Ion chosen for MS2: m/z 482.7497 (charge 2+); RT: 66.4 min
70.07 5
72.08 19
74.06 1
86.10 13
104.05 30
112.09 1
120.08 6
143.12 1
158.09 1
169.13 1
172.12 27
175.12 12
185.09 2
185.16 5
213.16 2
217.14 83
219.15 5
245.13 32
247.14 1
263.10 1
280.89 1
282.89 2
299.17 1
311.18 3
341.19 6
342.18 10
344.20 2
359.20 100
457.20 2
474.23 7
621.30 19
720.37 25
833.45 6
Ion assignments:
m/z 175.12: y1
m/z 359.20: y3
m/z 474.23: y4
m/z 621.30: y5
m/z 720.37: y6
m/z 833.45: y7
m/z 245.13: b2
m/z 344.20: b3
m/z 158.09: y1-NH3
m/z 341.19: y3-H2O
m/z 342.18: y3-NH3
m/z 457.20: y4-NH3
m/z 217.14: a2
m/z 185.09: internal PS
m/z 185.16: internal LV-CO
m/z 213.16: internal LV
m/z 219.15: internal VF-CO
m/z 247.14: internal VF
m/z 263.10: internal FD
m/z 70.07: immonium P
m/z 72.08: immonium V
m/z 86.10: immonium L/I
m/z 104.05: immonium M
m/z 112.09: immonium R-NH3
m/z 120.08: immonium F
Best hit: MLVFDPSR
Confidence: very strong
PTMs: none
Mass error: +0.1 ppm
Matched intensity: 91%
Backbone bonds with an ion: 6 of 7
Residues the ladder does not order: P6-S7

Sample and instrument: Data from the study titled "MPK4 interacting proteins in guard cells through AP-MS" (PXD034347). Derived from Arabidopsis thaliana. The sample: treatment: bait: anti-FLAG immunoprecipitation; extract: anti-FLAG immunoprecipitate. Protein cleavage by trypsin. Instrument used: Q Exactive. Fragmentation used: HCD.